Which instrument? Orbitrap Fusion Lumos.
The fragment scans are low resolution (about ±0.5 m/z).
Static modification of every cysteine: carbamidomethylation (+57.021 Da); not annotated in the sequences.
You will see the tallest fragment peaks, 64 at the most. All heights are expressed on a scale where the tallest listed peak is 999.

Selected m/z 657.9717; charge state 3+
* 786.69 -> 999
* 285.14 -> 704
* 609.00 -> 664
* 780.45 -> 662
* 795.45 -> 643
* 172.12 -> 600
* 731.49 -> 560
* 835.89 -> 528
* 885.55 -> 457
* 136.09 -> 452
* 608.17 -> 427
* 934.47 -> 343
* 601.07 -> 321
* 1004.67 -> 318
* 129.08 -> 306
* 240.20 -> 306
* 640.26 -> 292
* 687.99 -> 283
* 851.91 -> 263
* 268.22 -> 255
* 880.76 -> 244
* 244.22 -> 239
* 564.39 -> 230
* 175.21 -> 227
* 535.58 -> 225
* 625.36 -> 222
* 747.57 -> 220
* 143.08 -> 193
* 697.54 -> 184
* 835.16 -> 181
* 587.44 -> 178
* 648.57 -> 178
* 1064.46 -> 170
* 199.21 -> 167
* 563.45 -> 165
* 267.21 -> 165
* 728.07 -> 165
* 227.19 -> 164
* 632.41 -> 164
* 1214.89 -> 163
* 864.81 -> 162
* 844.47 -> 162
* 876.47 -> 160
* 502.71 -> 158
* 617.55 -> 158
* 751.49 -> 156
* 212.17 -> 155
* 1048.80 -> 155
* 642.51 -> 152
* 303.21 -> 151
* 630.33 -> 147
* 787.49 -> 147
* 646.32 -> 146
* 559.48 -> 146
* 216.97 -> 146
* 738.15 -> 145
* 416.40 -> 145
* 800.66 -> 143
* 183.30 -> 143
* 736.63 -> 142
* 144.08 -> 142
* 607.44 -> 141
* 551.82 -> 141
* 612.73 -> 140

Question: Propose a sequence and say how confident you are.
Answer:
* NGLQSCPIKEDS[+79.9663]FLQR - 99%

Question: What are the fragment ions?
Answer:
mz,ion
786.69,b14-H3PO4++
285.14,b3+
780.45,y12++
795.45,y13-H3PO4++
172.12,b2+
731.49,y12-H3PO4++
608.17,y9++ or y10-H3PO4++
601.07,y14+++
687.99,y11-H3PO4++
268.22,b3-NH3+
880.76,y15-H3PO4++
564.39,b10++
175.21,y1+
625.36,prec-H3PO4+++
563.45,y4+
267.21,b3-H2O+
632.41,y5-H3PO4+
844.47,y13++
876.47,y7-H3PO4+
303.21,y2+
559.48,y9-H3PO4++
416.40,y3+
551.82,y8++

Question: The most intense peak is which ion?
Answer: m/z 786.69 represents b14-H3PO4++, namely the first 14 residues (NGLQSCPIKEDSFL), charge 2+ after loss of phosphoric acid.

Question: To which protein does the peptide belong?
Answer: Epidermal growth factor receptor (EGFR, P00533), residues 1053 to 1068.

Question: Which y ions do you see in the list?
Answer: y1, y2, y3, y4, y8, y12, y13 and y14.